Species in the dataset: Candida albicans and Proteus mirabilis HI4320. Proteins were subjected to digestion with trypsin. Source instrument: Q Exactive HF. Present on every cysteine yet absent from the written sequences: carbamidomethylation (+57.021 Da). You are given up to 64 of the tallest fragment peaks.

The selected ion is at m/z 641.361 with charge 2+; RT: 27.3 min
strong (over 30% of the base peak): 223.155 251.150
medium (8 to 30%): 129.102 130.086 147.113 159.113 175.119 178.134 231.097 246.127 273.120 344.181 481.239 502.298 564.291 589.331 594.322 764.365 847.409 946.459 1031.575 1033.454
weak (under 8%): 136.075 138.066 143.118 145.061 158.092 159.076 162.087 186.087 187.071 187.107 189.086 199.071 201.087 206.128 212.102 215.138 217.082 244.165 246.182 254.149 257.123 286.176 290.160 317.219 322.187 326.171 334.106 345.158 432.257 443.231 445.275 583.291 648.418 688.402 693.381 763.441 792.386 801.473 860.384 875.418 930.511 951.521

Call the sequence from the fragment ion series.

From precursor m/z 641.361 and charge 2+, the neutral mass comes to 1280.707 Da.

y series, C-terminal end first, starting from the mass of water plus a proton (19.018):
y1 147.113: +128.095 = K
y2 246.182: +99.069 = V
y3 317.219: +71.037 = A
y4 445.275: +128.056 = Q
y5 502.298: +57.023 = G
y6 589.331: +87.033 = S
y7 688.402: +99.071 = V
y8 801.473: +113.071 = L/I
y9 930.511: +129.038 = E
y10 1031.575: +101.064 = T
From the last y ion up to MH+: 250.14 = maybe H + L/I; order not shown

For the b series, read from the N-terminus and start from a proton (1.007):
b2 251.150: +250.143 = maybe H + L/I; order not shown
b4 481.239: +230.089 = maybe E + T, or M + V; order not shown
b5 594.322: +113.083 = L/I
b6 693.381: +99.059 = V

Putting the steps together: <250.143>TELVSGQAVK. This is not a full sequence. L = Leu or Ile.

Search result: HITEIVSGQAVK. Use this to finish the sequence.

HI accounts for the 250.143 gap (calc. 250.143).
Peptide mass: 1280.709 Da (calculated).

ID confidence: high
Fragment matches:
ion	m/z
y(1)	147.113
y(2)	246.182
y(3)	317.219
y(4)	445.275
y(5)	502.298
y(6)	589.331
y(7)	688.402
y(8)	801.473
y(9)	930.511
y(10)	1031.575
b(2)	251.150
b(4)	481.239
b(5)	594.322
b(6)	693.381
y(1)-H2O	129.102
y(1)-NH3	130.086
a(2)	223.155
internal SG	145.061
internal GQ-CO	158.092
internal VS-CO	159.113
internal GQ	186.087
internal VS	187.107
internal IT	215.138
internal TE	231.097
internal GQA	257.123
internal SGQ	273.120
internal ITE-H2O	326.171
internal ITE	344.181